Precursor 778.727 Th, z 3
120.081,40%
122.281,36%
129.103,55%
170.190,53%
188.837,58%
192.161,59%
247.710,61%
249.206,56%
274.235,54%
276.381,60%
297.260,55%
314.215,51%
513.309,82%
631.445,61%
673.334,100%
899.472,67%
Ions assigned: 673.334 = b6, 513.309 = y5, 899.472 = y9, 129.103 = y1-H2O
Proposed peptide: KDC[Carbamidomethyl]GLVYQQLTEDLASPATPK
P(correct): 60%

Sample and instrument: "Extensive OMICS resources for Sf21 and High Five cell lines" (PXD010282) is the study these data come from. Species listed for the study: Spodoptera frugiperda and Trichoplusia ni. Digestion of the proteins employed trypsin. Fragments with a clear isotope pattern were recalculated as singly charged ions.